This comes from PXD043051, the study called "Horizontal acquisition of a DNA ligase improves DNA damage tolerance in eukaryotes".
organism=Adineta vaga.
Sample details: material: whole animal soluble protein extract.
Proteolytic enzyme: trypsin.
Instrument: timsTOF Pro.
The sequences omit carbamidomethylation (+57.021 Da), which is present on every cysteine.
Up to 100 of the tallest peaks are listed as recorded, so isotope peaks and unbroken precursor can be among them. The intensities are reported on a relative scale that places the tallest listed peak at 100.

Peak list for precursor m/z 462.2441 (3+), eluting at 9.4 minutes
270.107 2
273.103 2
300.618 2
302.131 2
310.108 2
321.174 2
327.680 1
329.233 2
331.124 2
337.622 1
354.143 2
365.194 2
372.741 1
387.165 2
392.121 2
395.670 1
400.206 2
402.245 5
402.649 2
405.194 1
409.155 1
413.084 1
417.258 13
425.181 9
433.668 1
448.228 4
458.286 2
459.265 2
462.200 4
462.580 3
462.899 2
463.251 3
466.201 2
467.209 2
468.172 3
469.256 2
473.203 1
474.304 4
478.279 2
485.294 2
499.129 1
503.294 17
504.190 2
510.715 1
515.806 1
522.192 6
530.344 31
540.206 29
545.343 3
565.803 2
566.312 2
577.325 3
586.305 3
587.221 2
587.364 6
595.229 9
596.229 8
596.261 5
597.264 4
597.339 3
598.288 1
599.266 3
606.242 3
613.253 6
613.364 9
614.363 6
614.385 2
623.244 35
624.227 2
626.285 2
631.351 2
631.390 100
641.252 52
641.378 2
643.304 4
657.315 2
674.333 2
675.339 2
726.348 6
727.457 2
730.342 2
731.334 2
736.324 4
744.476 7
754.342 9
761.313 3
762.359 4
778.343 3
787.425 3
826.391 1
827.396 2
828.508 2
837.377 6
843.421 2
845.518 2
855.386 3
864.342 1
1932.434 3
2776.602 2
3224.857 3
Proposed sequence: HGTEDTITINRK
Confidence: 0.99
PTMs: none | Calculated monoisotopic mass: 1383.7106 Da | Precursor error: -0.1 ppm | Bond coverage: 6 of 11 | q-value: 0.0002 | Measured neutral mass: 1383.710 Da
Fragment annotation: y6++ 372.741, y3 417.258, b4 425.181, b5-H2O 522.192, y4 530.344, b5 540.206, b6-H2O 623.244, y5 631.390, b6 641.252, a7 726.348, b7-H2O 736.324, y6 744.476, b7 754.342, a8 827.396, b8-H2O 837.377, y7 845.518, b8 855.386